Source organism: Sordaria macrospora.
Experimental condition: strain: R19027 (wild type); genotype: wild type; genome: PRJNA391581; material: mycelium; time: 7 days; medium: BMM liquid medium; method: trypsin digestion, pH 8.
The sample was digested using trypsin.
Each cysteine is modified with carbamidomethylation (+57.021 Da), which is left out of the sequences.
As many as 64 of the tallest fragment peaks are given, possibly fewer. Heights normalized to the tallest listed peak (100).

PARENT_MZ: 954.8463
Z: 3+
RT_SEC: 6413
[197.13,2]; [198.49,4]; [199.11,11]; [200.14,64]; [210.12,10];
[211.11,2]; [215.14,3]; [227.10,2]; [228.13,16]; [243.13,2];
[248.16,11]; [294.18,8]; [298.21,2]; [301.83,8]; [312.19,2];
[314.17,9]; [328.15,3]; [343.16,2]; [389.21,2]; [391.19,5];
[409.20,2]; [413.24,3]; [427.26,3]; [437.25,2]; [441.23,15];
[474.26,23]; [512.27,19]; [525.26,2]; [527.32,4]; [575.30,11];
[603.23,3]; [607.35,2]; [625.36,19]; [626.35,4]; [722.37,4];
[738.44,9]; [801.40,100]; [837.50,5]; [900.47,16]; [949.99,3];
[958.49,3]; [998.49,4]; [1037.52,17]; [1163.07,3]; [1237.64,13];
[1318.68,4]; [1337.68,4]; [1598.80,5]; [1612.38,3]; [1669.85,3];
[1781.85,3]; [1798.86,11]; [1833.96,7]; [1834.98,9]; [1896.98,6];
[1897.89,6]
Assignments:
248.16 y2 +TK
474.26 y4 +PE
575.30 y5 +T
801.40 y7 +PE
900.47 y8 +V
1037.52 y9 +H
1237.64 y11 +SL
1598.80 y14 +DFV
1669.85 y15 +A
228.13 b2 +QV
1318.68 y12-H2O
1781.85 y16-NH3
210.12 b2-H2O
211.11 b2-NH3
409.20 b4-NH3
722.37 b7-NH3
200.14 a2
197.13 internal VP
199.11 internal PT
215.14 internal TL
227.10 internal PE
243.13 internal LE
294.18 internal PTL-H2O
298.21 internal ALL
312.19 internal PTL
314.17 internal LEA
328.15 internal PET
413.24 internal LVEA
427.26 internal LEAL
437.25 internal VSLH
441.23 internal PTLE
512.27 internal PTLEA
Candidate: QVPTLEALLVEADFVSLHVPETPETK [good]
Matched intensity: 75%
Cleavages seen: 10 of 25
Organism: Sordaria macrospora
Measured neutral mass: 2861.517 Da